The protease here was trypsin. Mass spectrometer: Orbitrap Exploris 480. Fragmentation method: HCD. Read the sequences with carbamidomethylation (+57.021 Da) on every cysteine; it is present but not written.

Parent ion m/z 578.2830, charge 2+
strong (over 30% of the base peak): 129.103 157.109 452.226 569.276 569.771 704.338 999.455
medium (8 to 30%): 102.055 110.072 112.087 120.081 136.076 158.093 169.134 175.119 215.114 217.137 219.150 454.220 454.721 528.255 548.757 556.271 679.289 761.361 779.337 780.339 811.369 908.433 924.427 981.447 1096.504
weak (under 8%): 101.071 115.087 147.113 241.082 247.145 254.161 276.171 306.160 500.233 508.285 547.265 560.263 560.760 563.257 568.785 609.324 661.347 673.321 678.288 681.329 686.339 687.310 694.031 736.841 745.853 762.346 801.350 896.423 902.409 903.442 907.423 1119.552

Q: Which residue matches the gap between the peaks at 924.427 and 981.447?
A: A residue mass of 57.021, that of glycine (G), matches the observed gap of 57.020.

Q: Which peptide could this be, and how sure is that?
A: RPTFSN(deam)GYGR
Confidence: 99%
Not ruled out: nothing close

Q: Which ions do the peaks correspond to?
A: 112.09 Imm-R-NH3 | 120.08 Imm-F | 136.08 Imm-Y | 157.11 y1-H2O | 158.09 y1-NH3 | 175.12 y1 | 215.11 y2-NH3 | 254.16 b2 | 452.23 y4 | 500.23 y9²⁺ | 569.28 p-H2O²⁺ | 569.77 p-NH3²⁺ | 687.31 b6-NH3 | 704.34 b6 | 761.36 b7 | 801.35 y7 | 896.42 a8 | 902.41 y8 | 924.43 b8 | 981.45 b9 | 999.46 y9